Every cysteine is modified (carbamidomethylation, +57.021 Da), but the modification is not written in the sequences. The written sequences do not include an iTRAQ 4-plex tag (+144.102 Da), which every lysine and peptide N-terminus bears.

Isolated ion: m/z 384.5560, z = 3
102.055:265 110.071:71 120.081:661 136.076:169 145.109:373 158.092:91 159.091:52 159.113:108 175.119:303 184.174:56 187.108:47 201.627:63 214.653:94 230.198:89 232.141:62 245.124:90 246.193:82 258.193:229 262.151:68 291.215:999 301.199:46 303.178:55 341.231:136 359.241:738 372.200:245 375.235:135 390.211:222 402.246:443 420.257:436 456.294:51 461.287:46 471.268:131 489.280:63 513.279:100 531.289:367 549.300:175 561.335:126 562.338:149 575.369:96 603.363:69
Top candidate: ITPFEEK
Confidence in the match: 99%
Could also be: -
PTMs: only the fixed ones; Monoisotopic mass: 1150.6478 Da; Precursor error: -1.4 ppm; Share of listed intensity explained: 67%; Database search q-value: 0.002; Source protein: Malate dehydrogenase, mitochondrial (Mdh2, P08249); Protein's organism: Mus musculus
Peak assignments: E immonium (102.06); F immonium (120.08); cleaved tag (145.11); y2-H2O^2+ (201.63); a1 (230.20); b1 (258.19); y1 (291.22); b2-H2O (341.23); b2 (359.24); y2-H2O (402.25); y2 (420.26); b3 (456.29); y3-H2O (531.29); y3 (549.30); a4 (575.37); b4 (603.36)

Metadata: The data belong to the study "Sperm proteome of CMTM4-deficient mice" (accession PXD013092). Sampled organism(s): Mus musculus. Conditions of this sample: material: sperm; itraq mix: Cmtm4 knockout and wild type. Proteins were cut into peptides with trypsin. Data were collected on Q Exactive.